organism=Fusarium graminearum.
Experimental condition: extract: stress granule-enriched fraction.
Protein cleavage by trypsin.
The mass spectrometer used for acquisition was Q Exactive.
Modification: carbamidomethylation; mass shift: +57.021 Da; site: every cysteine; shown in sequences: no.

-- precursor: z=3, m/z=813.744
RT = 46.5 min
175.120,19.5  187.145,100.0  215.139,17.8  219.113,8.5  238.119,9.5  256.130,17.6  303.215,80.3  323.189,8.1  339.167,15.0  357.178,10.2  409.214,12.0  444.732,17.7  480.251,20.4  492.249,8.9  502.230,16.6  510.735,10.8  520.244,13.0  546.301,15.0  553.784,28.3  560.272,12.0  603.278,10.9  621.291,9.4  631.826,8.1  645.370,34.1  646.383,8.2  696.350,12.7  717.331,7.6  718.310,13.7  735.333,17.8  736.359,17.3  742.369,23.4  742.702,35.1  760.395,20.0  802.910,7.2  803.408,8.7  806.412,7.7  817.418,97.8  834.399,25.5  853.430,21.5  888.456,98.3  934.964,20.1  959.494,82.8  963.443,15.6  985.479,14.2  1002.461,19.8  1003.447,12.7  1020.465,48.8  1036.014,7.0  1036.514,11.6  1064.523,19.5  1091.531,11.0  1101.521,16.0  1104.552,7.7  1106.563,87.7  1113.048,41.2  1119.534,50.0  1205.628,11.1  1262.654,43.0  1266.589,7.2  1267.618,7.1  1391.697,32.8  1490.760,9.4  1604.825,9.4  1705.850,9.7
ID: TIPGTTYTNVEGVFAAGDVQDKR
Est. probability: 99%
Mods: none; Chemical formula: C106H167N29O37; Matched intensity: 75%; Protein match: Thioredoxin reductase (FUG_LOCUS258036, A0A4E9DI83); Location: 328-350; Stretches of unproven order: T1-I2, Q20-D21
Annotated peaks: {"175.120": "y1", "187.145": "a2", "215.139": "b2", "219.113": "int(FA)", "238.119": "int(PGT-H2O)", "256.130": "int(PGT)", "303.215": "y2", "323.189": "y5²⁺", "357.178": "int(PGTT)", "409.214": "y7²⁺", "444.732": "y8²⁺", "480.251": "y9²⁺", "520.244": "int(PGTTY)", "546.301": "y4", "553.784": "y10²⁺", "621.291": "int(PGTTYT)", "631.826": "y12²⁺", "645.370": "y5", "696.350": "y13²⁺", "742.369": "y21³⁺", "742.702": "y21³⁺+i", "760.395": "y6", "802.910": "y15²⁺", "803.408": "y15²⁺+i", "817.418": "y7", "853.430": "y16²⁺", "888.456": "y8", "934.964": "y17²⁺", "959.494": "y9", "985.479": "y18²⁺", "1036.014": "y19²⁺", "1036.514": "y19²⁺+i", "1064.523": "y20²⁺", "1106.563": "y10", "1113.048": "y21²⁺", "1205.628": "y11", "1262.654": "y12", "1391.697": "y13", "1490.760": "y14", "1705.850": "y16"}